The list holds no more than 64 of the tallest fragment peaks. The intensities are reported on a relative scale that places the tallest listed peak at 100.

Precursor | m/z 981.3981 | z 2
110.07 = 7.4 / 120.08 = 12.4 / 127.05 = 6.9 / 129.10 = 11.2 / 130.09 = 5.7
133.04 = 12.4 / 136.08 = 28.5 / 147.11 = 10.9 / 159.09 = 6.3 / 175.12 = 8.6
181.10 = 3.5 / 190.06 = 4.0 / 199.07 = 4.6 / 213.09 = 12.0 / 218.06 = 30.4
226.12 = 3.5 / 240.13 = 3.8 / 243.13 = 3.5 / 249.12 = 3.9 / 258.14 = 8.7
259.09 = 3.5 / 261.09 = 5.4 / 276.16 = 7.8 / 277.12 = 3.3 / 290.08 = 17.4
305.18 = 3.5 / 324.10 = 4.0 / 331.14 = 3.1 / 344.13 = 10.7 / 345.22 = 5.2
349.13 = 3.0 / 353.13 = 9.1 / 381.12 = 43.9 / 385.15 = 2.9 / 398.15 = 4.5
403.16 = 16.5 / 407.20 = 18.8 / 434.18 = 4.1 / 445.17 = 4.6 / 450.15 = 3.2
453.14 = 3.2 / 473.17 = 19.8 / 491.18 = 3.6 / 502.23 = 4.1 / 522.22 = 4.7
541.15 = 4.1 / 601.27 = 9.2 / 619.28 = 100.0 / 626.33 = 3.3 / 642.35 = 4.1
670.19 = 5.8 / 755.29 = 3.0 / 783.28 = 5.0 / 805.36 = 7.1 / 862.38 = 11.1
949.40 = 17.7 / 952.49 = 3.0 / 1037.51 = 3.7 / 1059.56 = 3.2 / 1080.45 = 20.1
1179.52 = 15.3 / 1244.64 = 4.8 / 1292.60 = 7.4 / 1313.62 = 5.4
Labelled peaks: {"y1 +K": 147.11, "y2 +E": 276.16, "y3 +M": 407.20, "y4 +D": 522.22, "y5 +P": 619.28, "y6 +W": 805.36, "y7 +G": 862.38, "y8 +S": 949.40, "y9 +M": 1080.45, "y10 +V": 1179.52, "y11 +L": 1292.60, "b2 +C[Carbamidomethyl]G": 218.06, "b3 +Y": 381.12, "b4 +C[Carbamidomethyl]": 541.15, "b5 +E": 670.19, "b6 +L": 783.28, "y1-H2O": 129.10, "y1-NH3": 130.09, "y2-H2O": 258.14, "y5-H2O": 601.27, "a1": 133.04, "a2": 190.06, "a3": 353.13, "internal PD": 213.09, "internal EL": 243.13, "internal C[Carbamidomethyl]E": 290.08, "internal SGW": 331.14, "internal PDM": 344.13, "internal C[Carbamidomethyl]EL-H2O": 385.15, "internal C[Carbamidomethyl]EL": 403.16, "internal YC[Carbamidomethyl]E": 453.14, "internal PDME": 473.17, "internal C[Carbamidomethyl]ELV": 502.23, "Imm-Y": 136.08, "Imm-W": 159.09}
Possible sequences:
  C[Carbamidomethyl]GYC[Carbamidomethyl]ELVMSGWPDMEK	99%
PTMs: carbamidomethylation on C1 and carbamidomethylation on C4; Formula: C83H124N20O27S4; Monoisotopic mass: 1960.7828 Da; Mass error: -0.6 ppm; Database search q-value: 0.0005; Order taken from the database: C1-G2

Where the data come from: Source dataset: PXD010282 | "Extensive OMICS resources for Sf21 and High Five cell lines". Species in the dataset: Spodoptera frugiperda and Trichoplusia ni. Recorded for this sample: strain: Sf21; material: cells; extract: tryptic peptides, high pH reversed-phase prefractionated; method: MaxQuant Andromeda peak list, HCD FTMS. The protease used was trypsin. Multiply charged fragments may be listed at their singly charged m/z, since the data were charge-deconvoluted.